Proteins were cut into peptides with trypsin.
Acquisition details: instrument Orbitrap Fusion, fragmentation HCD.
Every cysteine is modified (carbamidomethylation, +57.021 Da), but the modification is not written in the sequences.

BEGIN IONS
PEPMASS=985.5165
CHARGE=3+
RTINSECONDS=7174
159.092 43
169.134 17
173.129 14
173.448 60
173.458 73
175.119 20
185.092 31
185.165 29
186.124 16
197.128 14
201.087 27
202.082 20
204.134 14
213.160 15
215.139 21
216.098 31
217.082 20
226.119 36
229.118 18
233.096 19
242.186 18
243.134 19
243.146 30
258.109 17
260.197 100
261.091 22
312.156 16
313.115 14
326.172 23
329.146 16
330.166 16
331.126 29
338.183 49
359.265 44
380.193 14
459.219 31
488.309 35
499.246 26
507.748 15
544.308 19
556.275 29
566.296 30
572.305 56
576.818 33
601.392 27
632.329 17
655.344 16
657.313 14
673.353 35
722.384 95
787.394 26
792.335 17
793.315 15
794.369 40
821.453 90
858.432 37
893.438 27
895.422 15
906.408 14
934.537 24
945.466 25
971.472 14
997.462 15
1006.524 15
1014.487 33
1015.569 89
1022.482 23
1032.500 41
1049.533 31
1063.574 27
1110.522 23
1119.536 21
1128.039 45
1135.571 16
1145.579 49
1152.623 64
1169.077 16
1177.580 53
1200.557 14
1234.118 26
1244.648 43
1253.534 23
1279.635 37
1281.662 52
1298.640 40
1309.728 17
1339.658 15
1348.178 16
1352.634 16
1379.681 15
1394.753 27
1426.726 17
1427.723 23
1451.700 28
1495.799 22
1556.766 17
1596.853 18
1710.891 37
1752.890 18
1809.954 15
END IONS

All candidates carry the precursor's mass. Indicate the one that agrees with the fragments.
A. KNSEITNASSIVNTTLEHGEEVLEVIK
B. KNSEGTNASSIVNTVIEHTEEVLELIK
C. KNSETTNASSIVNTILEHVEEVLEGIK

A (KNSEITNASSIVNTTLEHGEEVLEVIK). Matched b and y ions: 28 for A, 4 for B and 9 for C.

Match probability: 0.99
Ion assignments:
ion	m/z
y2	260.197
y9	1015.569
y10	1152.623
b5	572.305
b22^2	1177.580
y11	1281.662
b11	1145.579
b21^2	1128.039
y3	359.265
b12	1244.648
b10	1032.500
b24^2	1298.640
b8	858.432
y15	1710.891
b2-17	226.119
b6	673.353
y4	488.309
b10-18	1014.487
y10^2	576.818
int(TN)	216.098
b4	459.219
b2	243.146
int(NSE)	331.126
int(IV-28)	185.165
b17-17^2	893.438
y12	1394.753
y5	601.392
b7	787.394
b23^2	1234.118
b9	945.466
y13	1495.799
int(IT)	215.139
b21-17^2	1119.536
int(NS)	202.082
int(SE)	217.082
int(EI)	243.134
a5	544.308
y2-18	242.186
int(EV)	229.118
y14	1596.853
y11-18^2	632.329
b22-17^2	1169.077
int(SEI)	330.166
int(SEI-18)	312.156
b6-18	655.344
b25^2	1348.178
b25-17^2	1339.658
int(IV)	213.160
y16	1809.954
b10-18^2	507.748
int(IT-18)	197.128
int(LEH)	380.193
int(NSE-18)	313.115
Probable second peptide in the scan: EMAEQLTGKPDPVEFTDEIVGVVEYR (3+, m/z 984.48): y1 175.119, b2 261.091, y2 338.183, y4 566.296, y6 722.384, y7 821.453, y8 934.537, y9 1063.574, b11 1200.557, y12 1426.726